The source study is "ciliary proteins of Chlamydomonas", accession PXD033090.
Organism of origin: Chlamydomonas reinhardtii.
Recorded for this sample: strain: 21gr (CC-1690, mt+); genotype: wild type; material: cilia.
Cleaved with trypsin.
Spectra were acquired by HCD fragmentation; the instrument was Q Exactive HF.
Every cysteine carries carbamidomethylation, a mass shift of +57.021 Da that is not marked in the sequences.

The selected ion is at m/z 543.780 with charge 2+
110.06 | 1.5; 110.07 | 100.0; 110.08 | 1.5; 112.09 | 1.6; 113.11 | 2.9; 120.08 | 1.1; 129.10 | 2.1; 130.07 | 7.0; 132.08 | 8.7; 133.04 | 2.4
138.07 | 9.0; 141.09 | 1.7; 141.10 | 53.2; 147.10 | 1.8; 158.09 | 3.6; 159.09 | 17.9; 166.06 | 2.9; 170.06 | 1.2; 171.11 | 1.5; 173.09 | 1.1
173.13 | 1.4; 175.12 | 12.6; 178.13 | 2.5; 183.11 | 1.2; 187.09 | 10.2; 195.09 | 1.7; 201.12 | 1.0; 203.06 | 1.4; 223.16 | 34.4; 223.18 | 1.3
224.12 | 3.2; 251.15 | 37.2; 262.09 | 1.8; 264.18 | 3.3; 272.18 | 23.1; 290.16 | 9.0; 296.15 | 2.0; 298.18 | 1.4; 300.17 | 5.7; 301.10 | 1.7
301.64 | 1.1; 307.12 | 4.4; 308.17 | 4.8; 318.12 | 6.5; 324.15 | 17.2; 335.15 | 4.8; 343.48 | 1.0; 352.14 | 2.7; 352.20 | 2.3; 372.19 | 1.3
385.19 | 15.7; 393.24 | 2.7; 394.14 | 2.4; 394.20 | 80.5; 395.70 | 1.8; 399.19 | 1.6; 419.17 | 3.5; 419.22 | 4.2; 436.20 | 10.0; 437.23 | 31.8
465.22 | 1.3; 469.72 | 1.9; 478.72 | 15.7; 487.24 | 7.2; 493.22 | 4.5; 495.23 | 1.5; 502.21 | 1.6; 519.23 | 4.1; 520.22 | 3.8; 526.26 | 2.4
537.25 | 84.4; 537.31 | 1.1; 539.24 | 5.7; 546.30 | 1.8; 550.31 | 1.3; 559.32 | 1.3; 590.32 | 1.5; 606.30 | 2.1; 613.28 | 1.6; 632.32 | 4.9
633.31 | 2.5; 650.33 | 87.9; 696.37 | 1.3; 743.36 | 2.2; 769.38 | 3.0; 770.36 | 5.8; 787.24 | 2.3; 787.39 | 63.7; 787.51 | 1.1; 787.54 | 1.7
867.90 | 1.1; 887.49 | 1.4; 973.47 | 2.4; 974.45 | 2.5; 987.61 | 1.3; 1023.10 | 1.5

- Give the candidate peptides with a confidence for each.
  LWHLTTCR, 99%

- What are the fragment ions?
  * 110.07 = H immonium
* 112.09 = R-NH3 immonium
* 133.04 = C(cam) immonium
* 158.09 = y1-NH3
* 159.09 = W immonium
* 175.12 = y1
* 223.16 = int(HL-CO)
* 251.15 = int(HL)
* 262.09 = int(TC)
* 272.18 = a2
* 296.15 = int(WH-CO)
* 300.17 = b2
* 318.12 = y2-NH3
* 324.15 = int(WH)
* 335.15 = y2
* 352.20 = int(HLT)
* 385.19 = y6-H2O^2
* 394.20 = y6^2
* 419.17 = y3-NH3
* 419.22 = b3-H2O
* 436.20 = y3
* 437.23 = b3
* 478.72 = y7-NH3^2
* 487.24 = y7^2
* 519.23 = y4-H2O
* 520.22 = y4-NH3
* 537.25 = y4
* 632.32 = y5-H2O
* 633.31 = y5-NH3
* 650.33 = y5
* 769.38 = y6-H2O
* 770.36 = y6-NH3
* 787.39 = y6
* 973.47 = y7

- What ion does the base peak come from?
  The signal at m/z 110.07 corresponds to H immonium, namely the immonium ion of histidine.

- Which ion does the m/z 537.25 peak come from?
  m/z 537.25 = y4; the last 4 residues (TTCR), charge 1+.